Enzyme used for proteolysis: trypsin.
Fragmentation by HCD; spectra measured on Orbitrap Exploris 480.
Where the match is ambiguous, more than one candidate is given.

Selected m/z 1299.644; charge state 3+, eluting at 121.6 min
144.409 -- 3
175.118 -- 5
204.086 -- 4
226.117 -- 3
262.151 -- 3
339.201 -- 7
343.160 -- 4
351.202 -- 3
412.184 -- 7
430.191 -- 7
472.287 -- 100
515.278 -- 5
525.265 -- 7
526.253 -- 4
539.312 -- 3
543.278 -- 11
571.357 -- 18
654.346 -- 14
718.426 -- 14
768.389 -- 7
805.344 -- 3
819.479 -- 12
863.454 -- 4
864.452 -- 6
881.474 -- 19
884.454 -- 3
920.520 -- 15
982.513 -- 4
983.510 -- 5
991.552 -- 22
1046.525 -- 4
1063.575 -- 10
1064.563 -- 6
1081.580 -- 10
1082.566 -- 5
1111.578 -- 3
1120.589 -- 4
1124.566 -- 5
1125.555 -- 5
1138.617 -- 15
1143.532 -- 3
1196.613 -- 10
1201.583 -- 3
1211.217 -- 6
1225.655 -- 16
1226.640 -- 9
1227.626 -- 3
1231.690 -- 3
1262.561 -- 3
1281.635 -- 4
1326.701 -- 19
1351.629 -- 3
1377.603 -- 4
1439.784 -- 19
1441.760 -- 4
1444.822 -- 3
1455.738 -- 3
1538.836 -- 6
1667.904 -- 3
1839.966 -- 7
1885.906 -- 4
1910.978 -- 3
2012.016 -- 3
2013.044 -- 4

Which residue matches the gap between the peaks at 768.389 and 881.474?
A residue mass of 113.084, that of leucine or isoleucine (L/I), matches the observed gap of 113.085.

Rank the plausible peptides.
LNDSLPQITVDPDNYTVTADGEVLTSFATTFVPLSR
Chance of being right: 90%

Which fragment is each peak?
m/z 175.118: y1
m/z 226.117: internal-PQ
m/z 262.151: y2
m/z 339.201: internal-LPQ
m/z 343.160: b3
m/z 351.202: y6-17^2+
m/z 412.184: b4-18
m/z 430.191: b4
m/z 472.287: y4
m/z 515.278: a5
m/z 525.265: b5-18
m/z 526.253: b5-17
m/z 543.278: b5
m/z 571.357: y5
m/z 654.346: internal-PQITVD
m/z 718.426: y6
m/z 768.389: b7
m/z 819.479: y7
m/z 863.454: b8-18
m/z 864.452: b8-17
m/z 881.474: b8
m/z 920.520: y8
m/z 982.513: b9
m/z 991.552: y9
m/z 1063.575: b10-18
m/z 1064.563: b10-17
m/z 1081.580: b10
m/z 1138.617: y10
m/z 1196.613: b11
m/z 1225.655: y11
m/z 1326.701: y12
m/z 1439.784: y13
m/z 1538.836: y14
m/z 1667.904: y15
m/z 1839.966: y17
m/z 1885.906: b17
m/z 1910.978: y18
m/z 2012.016: y19